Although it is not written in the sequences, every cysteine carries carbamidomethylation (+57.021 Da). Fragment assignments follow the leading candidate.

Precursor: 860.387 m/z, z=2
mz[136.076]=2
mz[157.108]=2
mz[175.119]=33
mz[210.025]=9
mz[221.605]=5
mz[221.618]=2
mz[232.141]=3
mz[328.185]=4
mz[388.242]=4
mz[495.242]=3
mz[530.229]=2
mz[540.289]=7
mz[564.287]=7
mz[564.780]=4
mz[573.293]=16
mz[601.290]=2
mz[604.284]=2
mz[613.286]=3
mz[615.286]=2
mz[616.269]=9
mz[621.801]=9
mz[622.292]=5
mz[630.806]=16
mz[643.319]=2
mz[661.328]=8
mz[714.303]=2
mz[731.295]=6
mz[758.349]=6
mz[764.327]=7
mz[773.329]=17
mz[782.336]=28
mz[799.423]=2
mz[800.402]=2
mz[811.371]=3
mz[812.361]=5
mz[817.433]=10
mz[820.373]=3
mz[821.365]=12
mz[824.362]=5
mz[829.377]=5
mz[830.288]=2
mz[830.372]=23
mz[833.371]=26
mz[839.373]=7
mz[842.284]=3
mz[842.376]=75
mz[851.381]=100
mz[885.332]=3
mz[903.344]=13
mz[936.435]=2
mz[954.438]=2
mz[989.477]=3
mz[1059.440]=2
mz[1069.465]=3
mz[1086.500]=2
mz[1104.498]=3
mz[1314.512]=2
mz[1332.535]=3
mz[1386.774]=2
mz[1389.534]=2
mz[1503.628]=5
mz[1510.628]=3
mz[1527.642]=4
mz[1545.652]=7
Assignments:
- y1, 175.119
- y3, 388.242
- y8, 817.433
- y10, 989.477
- y10++, 495.242
- y11++, 573.293
- y12++, 630.806
- b7, 731.295
- b9, 903.344
- b11, 1059.440
- b14, 1332.535
- b16, 1545.652
- b16++, 773.329
- y1-H2O, 157.108
- y8-H2O, 799.423
- y8-NH3, 800.402
- y11-H2O++, 564.287
- y11-NH3++, 564.780
- y12-H2O++, 621.801
- y12-NH3++, 622.292
- y15-H2O++, 758.349
- b9-H2O, 885.332
- b14-H2O, 1314.512
- b16-H2O, 1527.642
- b16-H2O++, 764.327
- prec-H2O++, 851.381
Sequences that fit:
1) GETGDDRGDGVGSEGRR | 0.50
2) GETGDDGRDGVGSEGRR | 0.25
3) another sequence or form | 0.25
These differ by one swap of neighbours.
Neutral mass: 1718.759 Da

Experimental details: The sample was prepared from Homo sapiens. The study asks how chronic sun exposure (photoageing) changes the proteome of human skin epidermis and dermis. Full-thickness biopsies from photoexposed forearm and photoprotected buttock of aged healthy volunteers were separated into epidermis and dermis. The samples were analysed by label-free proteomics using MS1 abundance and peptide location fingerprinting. The proteins underwent trypsin digestion. Acquired on Q Exactive.